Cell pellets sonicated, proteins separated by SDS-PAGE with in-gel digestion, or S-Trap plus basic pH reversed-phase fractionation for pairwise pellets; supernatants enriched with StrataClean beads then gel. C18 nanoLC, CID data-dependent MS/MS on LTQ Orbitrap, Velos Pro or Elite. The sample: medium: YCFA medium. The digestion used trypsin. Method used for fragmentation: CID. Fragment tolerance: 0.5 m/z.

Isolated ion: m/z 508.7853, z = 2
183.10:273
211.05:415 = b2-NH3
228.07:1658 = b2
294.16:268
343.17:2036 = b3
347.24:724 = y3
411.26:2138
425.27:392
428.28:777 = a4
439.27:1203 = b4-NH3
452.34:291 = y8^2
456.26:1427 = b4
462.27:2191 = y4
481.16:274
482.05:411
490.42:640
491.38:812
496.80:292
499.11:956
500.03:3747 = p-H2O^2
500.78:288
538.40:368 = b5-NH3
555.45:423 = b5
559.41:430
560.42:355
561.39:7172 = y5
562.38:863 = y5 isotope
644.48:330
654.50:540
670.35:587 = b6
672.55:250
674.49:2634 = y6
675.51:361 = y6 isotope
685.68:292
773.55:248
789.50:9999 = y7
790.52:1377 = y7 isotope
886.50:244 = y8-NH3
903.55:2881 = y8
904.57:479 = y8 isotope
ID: INDIVDSLK
Estimated confidence: confident
Modifications: none; Intensity explained: 82%; Bonds covered: 6 of 8; Species: Butyrivibrio fibrisolvens